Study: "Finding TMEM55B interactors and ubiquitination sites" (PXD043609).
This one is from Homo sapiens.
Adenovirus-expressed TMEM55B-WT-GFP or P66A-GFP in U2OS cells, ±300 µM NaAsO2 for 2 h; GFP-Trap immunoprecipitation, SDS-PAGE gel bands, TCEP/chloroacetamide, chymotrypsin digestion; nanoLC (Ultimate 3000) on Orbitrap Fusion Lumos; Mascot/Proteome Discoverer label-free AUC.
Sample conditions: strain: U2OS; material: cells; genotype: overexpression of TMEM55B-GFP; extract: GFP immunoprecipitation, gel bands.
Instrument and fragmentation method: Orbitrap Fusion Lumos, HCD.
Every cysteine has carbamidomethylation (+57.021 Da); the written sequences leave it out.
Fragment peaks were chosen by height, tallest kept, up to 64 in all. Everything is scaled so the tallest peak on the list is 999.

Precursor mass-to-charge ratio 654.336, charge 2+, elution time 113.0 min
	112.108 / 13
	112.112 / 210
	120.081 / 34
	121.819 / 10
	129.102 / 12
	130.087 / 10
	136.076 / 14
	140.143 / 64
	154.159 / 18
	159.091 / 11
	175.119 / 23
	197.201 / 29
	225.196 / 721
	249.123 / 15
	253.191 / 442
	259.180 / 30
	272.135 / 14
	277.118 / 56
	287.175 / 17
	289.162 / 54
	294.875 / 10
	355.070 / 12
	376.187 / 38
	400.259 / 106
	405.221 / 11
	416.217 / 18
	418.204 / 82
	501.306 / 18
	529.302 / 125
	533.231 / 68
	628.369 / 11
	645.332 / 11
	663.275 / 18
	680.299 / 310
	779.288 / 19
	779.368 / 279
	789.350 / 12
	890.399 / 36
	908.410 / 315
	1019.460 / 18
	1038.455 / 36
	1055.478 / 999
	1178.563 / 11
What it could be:
* [Delta:H(2)C(2)]-LLFEVFDENR (fairly high, 85%)
Calculated monoisotopic mass: 1306.6558 Da
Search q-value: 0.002
Neutral mass: 1306.657 Da
Stretches of unproven order: L1-L2
Interpreted peaks:
- 175.119: y1
- 289.162: y2
- 418.204: y3
- 533.231: y4
- 680.299: y5
- 779.368: y6
- 908.410: y7
- 1055.478: y8
- 253.191: b2
- 400.259: b3
- 529.302: b4
- 628.369: b5
- 272.135: y2-NH3
- 663.275: y5-NH3
- 890.399: y7-H2O
- 1038.455: y8-NH3
- 112.112: a1
- 225.196: a2
- 501.306: a4
- 645.332: precursor-H2O(2+)
- 249.123: FE-CO internal
- 277.118: FE internal
- 376.187: FEV internal
- 120.081: immonium F